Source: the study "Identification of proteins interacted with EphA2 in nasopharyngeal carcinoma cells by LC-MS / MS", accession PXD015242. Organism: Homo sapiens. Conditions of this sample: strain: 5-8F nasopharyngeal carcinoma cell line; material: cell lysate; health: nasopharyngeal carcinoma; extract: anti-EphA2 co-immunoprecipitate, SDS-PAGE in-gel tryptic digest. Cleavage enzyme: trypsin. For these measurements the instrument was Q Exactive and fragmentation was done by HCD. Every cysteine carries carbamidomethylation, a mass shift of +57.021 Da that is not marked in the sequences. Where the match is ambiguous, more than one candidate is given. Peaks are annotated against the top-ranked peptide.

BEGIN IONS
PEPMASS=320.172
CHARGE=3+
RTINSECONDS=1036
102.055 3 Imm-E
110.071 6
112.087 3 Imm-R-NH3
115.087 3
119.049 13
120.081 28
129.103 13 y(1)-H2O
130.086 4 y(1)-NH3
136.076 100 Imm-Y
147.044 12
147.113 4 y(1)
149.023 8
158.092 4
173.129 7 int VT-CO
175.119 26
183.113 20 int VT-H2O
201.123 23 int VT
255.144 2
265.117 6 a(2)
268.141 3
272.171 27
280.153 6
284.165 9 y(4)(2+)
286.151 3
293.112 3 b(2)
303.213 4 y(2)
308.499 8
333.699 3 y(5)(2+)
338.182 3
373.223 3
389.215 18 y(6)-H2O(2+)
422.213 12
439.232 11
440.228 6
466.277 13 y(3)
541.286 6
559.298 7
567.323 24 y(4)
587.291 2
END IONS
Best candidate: YEVTYRK
Certainty: almost certain, 99%
Chemical formula: C44H67N11O13; Calculated monoisotopic mass: 957.4920 Da; Matched intensity: 56%; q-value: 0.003